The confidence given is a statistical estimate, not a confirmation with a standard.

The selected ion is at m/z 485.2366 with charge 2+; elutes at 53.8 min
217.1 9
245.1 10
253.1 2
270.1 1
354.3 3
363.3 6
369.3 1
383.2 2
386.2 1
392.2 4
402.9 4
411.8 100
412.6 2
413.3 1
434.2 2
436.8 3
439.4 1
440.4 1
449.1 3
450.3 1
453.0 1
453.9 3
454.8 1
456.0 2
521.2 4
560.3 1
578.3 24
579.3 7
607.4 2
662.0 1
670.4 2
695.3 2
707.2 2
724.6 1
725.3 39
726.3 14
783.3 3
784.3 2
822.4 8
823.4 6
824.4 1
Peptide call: FPFGSASEK
Certainty: 99%
Runners-up: none
Modifications: none
Calculated monoisotopic mass: 968.4603 Da
Error: -1.8 ppm
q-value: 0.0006
Organism: Mesomycoplasma hyopneumoniae
Precursor neutral mass: 968.459 Da
Residues the ladder does not order: S5-E8
Labelled peaks: 217.1 (a(2)), 245.1 (b(2)), 392.2 (b(3)), 411.8 (y(8)(2+)), 449.1 (b(4)), 521.2 (y(5)), 578.3 (y(6)), 707.2 (y(7)-18), 725.3 (y(7)), 726.3 (y(7) 13C), 822.4 (y(8)), 823.4 (b(8)), 824.4 (b(8) 13C)

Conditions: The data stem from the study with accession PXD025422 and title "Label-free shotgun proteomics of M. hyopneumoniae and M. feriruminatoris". Species in the dataset: Mesomycoplasma hyopneumoniae 232 and Mycoplasma feriruminatoris. Recorded for this sample: strain: 232; material: cells; medium: Hayflick medium without glucose with 0.5% sodium pyruvate; time: 48 h growth. Protease used: trypsin. Acquisition: CID on LTQ Orbitrap Velos. Low-resolution MS/MS; allow 0.5 m/z on fragment masses.